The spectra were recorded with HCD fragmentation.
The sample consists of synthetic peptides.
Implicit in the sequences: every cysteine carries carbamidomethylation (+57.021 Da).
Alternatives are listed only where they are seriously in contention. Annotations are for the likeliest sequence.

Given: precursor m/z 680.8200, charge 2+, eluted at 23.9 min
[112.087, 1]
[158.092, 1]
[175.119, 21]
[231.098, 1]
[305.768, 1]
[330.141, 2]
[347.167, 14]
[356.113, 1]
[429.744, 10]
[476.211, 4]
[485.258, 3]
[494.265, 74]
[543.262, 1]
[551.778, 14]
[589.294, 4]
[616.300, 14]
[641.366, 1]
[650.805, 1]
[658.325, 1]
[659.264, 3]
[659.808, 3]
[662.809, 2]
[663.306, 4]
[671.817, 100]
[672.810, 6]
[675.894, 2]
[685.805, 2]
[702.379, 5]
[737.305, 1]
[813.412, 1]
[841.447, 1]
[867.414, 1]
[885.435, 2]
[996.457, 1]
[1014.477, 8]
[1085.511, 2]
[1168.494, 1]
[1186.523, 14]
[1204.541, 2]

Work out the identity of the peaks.
175.119	y(1)
347.167	y(3)
476.211	y(4)
589.294	y(5)
702.379	y(6)
429.744	y(7)^2
494.265	y(8)^2
551.778	y(9)^2
616.300	y(10)^2
659.264	b(5)
885.435	b(7)
1014.477	b(8)
1186.523	b(10)
158.092	y(1)-17
841.447	y(7)-17
485.258	y(8)-18^2
543.262	y(9)-17^2
356.113	b(3)-18
867.414	b(7)-18
996.457	b(8)-18
231.098	a(2)
671.817	parent-18^2
112.087	imm(R-17)

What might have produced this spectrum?
EEDERLLEGDR - 99%